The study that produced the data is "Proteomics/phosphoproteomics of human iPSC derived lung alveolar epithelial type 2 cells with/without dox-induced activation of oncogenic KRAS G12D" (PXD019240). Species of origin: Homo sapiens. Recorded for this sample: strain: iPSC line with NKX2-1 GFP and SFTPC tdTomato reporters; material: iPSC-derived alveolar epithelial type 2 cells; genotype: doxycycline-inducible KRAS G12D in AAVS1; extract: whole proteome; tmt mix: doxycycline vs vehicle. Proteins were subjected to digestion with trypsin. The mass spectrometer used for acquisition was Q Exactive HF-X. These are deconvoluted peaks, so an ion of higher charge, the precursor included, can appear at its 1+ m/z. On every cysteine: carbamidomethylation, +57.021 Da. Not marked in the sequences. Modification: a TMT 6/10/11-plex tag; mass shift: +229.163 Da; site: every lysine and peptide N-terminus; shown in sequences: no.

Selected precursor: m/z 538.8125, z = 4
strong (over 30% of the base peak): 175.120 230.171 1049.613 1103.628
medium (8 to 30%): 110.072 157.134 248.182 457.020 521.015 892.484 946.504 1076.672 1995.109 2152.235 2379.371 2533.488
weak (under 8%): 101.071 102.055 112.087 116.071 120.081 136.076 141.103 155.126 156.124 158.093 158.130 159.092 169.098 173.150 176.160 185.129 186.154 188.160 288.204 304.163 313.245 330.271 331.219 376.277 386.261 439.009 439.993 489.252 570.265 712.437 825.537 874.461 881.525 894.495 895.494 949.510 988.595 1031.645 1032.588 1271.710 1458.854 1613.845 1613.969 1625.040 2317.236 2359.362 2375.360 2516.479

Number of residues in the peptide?
It contains 11 residues.

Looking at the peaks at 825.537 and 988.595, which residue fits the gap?
Observed 163.058, residue mass 163.063, matched to tyrosine (Y).

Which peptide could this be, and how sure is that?
- THKYDPAWKYR 0.99

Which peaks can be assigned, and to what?
mz,ion
110.072,imm. H
112.087,imm. R-NH3
136.076,imm. Y
141.103,internal PA-CO
158.093,y1-NH3
159.092,imm. W
169.098,internal PA
175.120,y1
230.171,tag ion
331.219,b1
712.437,internal PAWK
825.537,b3
881.525,y4
988.595,b4
1032.588,y6-NH3
1049.613,y6
1103.628,b5
1271.710,b7
2152.235,p

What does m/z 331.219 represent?
The peak at m/z 331.219 belongs to b1, i.e. the first residue (T), charge 1+.

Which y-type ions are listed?
y1, y4 and y6.

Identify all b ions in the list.
b1, b3, b4, b5 and b7.

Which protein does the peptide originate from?
Gastricsin (PGC, P20142), residues 45 to 55.